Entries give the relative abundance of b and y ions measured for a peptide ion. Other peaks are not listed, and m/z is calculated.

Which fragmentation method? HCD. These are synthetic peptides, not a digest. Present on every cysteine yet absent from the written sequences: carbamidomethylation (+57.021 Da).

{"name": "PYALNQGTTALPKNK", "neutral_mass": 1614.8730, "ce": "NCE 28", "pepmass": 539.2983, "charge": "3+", "mz": [131.081, 147.113, 243.655, 261.123, 261.156, 300.197, 332.160, 335.716, 386.240, 389.251, 436.764, 445.245, 486.303, 559.287, 586.325, 599.388, 642.867, 670.425, 678.386, 687.346, 744.367, 759.917, 771.472, 872.520, 929.541], "y": [5, 34, 17, 38, 15, 5, 24, 4, 14, 5, 7, 15, 100, 15, 25, 23, 18, 27, 66, 14, 13, 39, 28, 6, 13], "ion": ["y(2)^2+", "y(1)", "y(4)^2+", "b(2)", "y(2)", "y(5)^2+", "b(3)", "y(6)^2+", "y(7)^2+", "y(3)", "y(8)^2+", "b(4)", "y(4)", "b(5)", "y(11)^2+", "y(5)", "y(12)^2+", "y(6)", "y(13)^2+", "b(6)", "b(7)", "y(14)^2+", "y(7)", "y(8)", "y(9)"]}

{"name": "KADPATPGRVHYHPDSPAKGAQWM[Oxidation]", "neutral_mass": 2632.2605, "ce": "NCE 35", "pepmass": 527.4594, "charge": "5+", "mz": [166.053, 200.139, 315.166, 341.182, 352.133, 412.219, 477.581, 483.256, 548.274, 565.807, 577.285, 584.304, 609.636, 633.315, 647.339, 676.013, 683.995, 695.020, 715.868, 718.699, 736.345, 752.338, 821.908, 865.424, 949.469], "y": [100, 9, 46, 1, 16, 6, 5, 11, 11, 6, 17, 4, 7, 21, 11, 1, 2, 3, 26, 3, 2, 1, 3, 4, 4], "ion": ["y(1)", "b(2)", "b(3)", "b(7)^2+", "y(2)", "b(4)", "b(13)^3+", "b(5)", "b(15)^3+", "b(11)^2+", "b(16)^3+", "b(6)", "b(17)^3+", "b(18)^3+", "b(12)^2+", "b(19)^3+", "y(18)^3+", "b(20)^3+", "b(13)^2+", "b(21)^3+", "y(6)", "y(13)^2+", "b(15)^2+", "b(16)^2+", "b(18)^2+"]}

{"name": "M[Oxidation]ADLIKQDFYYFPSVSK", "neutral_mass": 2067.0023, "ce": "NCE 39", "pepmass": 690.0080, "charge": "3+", "mz": [147.113, 219.080, 234.145, 259.153, 333.213, 334.107, 420.245, 447.191, 466.231, 517.298, 560.275, 664.366, 688.370, 827.430, 931.455, 990.493, 1078.524, 1137.562, 1252.589], "y": [21, 28, 47, 5, 20, 46, 16, 23, 4, 100, 10, 32, 2, 15, 8, 6, 4, 3, 2], "ion": ["y(1)", "b(2)", "y(2)", "y(5)^2+", "y(3)", "b(3)", "y(4)", "b(4)", "b(8)^2+", "y(5)", "b(5)", "y(6)", "b(6)", "y(7)", "b(8)", "y(8)", "b(9)", "y(9)", "y(10)"]}

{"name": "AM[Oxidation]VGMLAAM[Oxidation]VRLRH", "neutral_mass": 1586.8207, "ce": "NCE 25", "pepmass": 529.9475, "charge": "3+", "mz": [156.077, 219.080, 318.148, 485.274, 541.816, 607.336, 619.294, 635.847, 685.381], "y": [100, 26, 8, 7, 8, 7, 4, 48, 59], "ion": ["y(1)", "b(2)", "b(3)", "y(8)^2+", "y(9)^2+", "y(10)^2+", "b(6)", "y(11)^2+", "y(12)^2+"]}

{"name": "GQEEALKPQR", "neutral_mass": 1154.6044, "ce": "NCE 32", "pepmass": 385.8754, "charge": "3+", "mz": [175.119, 186.087, 200.619, 264.666, 303.178, 315.130, 321.208, 356.727, 400.230, 421.248, 485.769, 528.325, 641.409, 712.446, 841.489], "y": [15, 16, 9, 10, 3, 2, 5, 18, 100, 13, 20, 27, 13, 10, 1], "ion": ["y(1)", "b(2)", "y(3)^2+", "y(4)^2+", "y(2)", "b(3)", "y(5)^2+", "y(6)^2+", "y(3)", "y(7)^2+", "y(8)^2+", "y(4)", "y(5)", "y(6)", "y(7)"]}

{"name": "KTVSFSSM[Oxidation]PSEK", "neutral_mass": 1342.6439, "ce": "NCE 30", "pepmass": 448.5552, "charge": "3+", "mz": [147.113, 230.150, 230.624, 276.155, 304.141, 325.679, 329.218, 347.657, 363.187, 391.173, 416.250, 460.240, 563.319, 607.276, 608.282, 650.351, 694.308, 737.383, 781.340], "y": [7, 3, 10, 7, 3, 1, 4, 3, 16, 2, 20, 100, 20, 15, 3, 6, 18, 9, 13], "ion": ["y(1)", "b(2)", "y(4)^2+", "y(2)", "y(5)^2+", "b(6)^2+", "b(3)", "y(6)^2+", "y(3)", "y(7)^2+", "b(4)", "y(4)", "b(5)", "y(5)", "y(11)^2+", "b(6)", "y(6)", "b(7)", "y(7)"]}

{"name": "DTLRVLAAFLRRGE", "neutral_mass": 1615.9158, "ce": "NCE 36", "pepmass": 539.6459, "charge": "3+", "mz": [148.060, 205.082, 217.082, 243.637, 259.146, 293.171, 315.688, 349.713, 361.183, 385.232, 389.222, 420.751, 424.741, 460.259, 486.267, 516.801, 550.827, 566.335, 585.336, 628.877, 630.368, 644.386, 698.420, 706.928, 751.452, 769.457, 777.437, 840.494, 848.474, 919.511, 987.562], "y": [2, 3, 26, 6, 3, 7, 6, 6, 13, 9, 5, 2, 7, 21, 30, 52, 1, 100, 45, 9, 2, 3, 30, 1, 3, 43, 2, 39, 1, 1, 9], "ion": ["y(1)", "y(2)", "b(2)", "b(4)^2+", "y(4)^2+", "b(5)^2+", "y(5)^2+", "b(6)^2+", "y(3)", "b(7)^2+", "y(6)^2+", "b(8)^2+", "y(7)^2+", "y(8)^2+", "b(4)", "y(9)^2+", "b(10)^2+", "y(10)^2+", "b(5)", "b(11)^2+", "y(5)", "y(11)^2+", "b(6)", "b(12)^2+", "y(13)^2+", "b(7)", "y(6)", "b(8)", "y(7)", "y(8)", "b(9)"]}

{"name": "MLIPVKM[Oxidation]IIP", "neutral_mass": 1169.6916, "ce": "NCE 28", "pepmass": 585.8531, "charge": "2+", "mz": [116.071, 229.155, 245.132, 358.216, 415.237, 682.432, 813.490, 829.467, 942.552, 1055.635], "y": [100, 18, 97, 34, 9, 9, 21, 23, 63, 18], "ion": ["y(1)", "y(2)", "b(2)", "b(3)", "b(7)^2+", "b(6)", "y(7)", "b(7)", "b(8)", "b(9)"]}

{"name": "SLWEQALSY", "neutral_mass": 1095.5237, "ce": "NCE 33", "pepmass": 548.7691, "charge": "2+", "mz": [182.081, 201.123, 269.113, 387.203, 516.245, 644.304, 715.341], "y": [100, 9, 37, 4, 3, 4, 9], "ion": ["y(1)", "b(2)", "y(2)", "b(3)", "b(4)", "b(5)", "b(6)"]}

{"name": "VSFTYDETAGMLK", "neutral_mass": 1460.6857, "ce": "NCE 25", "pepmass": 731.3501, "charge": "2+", "mz": [147.113, 187.108, 260.197, 334.176, 391.237, 435.224, 448.259, 514.242, 519.296, 564.766, 598.287, 620.344, 638.300, 681.816, 749.386, 842.357, 864.413, 943.404, 1014.441, 1027.476, 1071.463, 1128.524, 1202.503, 1275.593, 1315.588, 1362.625], "y": [8, 23, 10, 5, 3, 18, 13, 5, 10, 7, 3, 17, 34, 4, 19, 1, 71, 1, 1, 100, 2, 80, 1, 35, 1, 24], "ion": ["y(1)", "b(2)", "y(2)", "b(3)", "y(3)", "b(4)", "y(4)", "y(9)^2+", "y(5)", "y(10)^2+", "b(5)", "y(6)", "y(11)^2+", "y(12)^2+", "y(7)", "b(7)", "y(8)", "b(8)", "b(9)", "y(9)", "b(10)", "y(10)", "b(11)", "y(11)", "b(12)", "y(12)"]}

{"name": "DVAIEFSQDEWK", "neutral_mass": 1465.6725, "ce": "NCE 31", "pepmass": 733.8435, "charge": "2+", "mz": [147.113, 215.103, 286.140, 333.192, 396.680, 399.224, 462.235, 528.266, 577.262, 591.277, 705.320, 792.352, 939.421, 1068.463, 1181.547, 1252.584], "y": [6, 81, 100, 17, 1, 11, 9, 5, 14, 1, 10, 41, 68, 92, 29, 25], "ion": ["y(1)", "b(2)", "b(3)", "y(2)", "y(6)^2+", "b(4)", "y(3)", "b(5)", "y(4)", "y(9)^2+", "y(5)", "y(6)", "y(7)", "y(8)", "y(9)", "y(10)"]}

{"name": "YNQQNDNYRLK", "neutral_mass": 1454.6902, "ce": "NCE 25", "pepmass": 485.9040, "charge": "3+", "mz": [147.113, 260.197, 278.114, 290.184, 347.206, 404.719, 406.172, 416.298, 461.741, 525.770, 534.231, 579.361, 589.799, 598.758, 646.821, 648.274, 655.300, 693.404, 763.301, 808.431, 922.474, 1050.533], "y": [3, 2, 19, 1, 7, 3, 3, 2, 15, 21, 1, 5, 65, 1, 100, 1, 1, 6, 1, 2, 4, 2], "ion": ["y(1)", "y(2)", "b(2)", "y(4)^2+", "y(5)^2+", "y(6)^2+", "b(3)", "y(3)", "y(7)^2+", "y(8)^2+", "b(4)", "y(4)", "y(9)^2+", "b(9)^2+", "y(10)^2+", "b(5)", "b(10)^2+", "y(5)", "b(6)", "y(6)", "y(7)", "y(8)"]}

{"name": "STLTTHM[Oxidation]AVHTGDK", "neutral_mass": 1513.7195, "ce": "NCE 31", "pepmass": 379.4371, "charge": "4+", "mz": [147.113, 189.087, 262.140, 279.138, 319.161, 328.672, 337.827, 364.190, 371.510, 405.193, 420.209, 437.708, 442.887, 506.237, 548.266, 556.761, 557.268, 598.790, 607.285, 656.336, 727.373, 874.409], "y": [67, 62, 18, 25, 46, 6, 19, 11, 21, 33, 94, 14, 12, 95, 13, 56, 100, 11, 52, 19, 57, 39], "ion": ["y(1)", "b(2)", "y(2)", "y(5)^2+", "y(3)", "y(6)^2+", "y(9)^3+", "y(7)^2+", "y(10)^3+", "y(11)^3+", "y(4)", "y(8)^2+", "y(12)^3+", "y(9)^2+", "b(10)^2+", "y(10)^2+", "y(5)", "b(11)^2+", "y(11)^2+", "y(6)", "y(7)", "y(8)"]}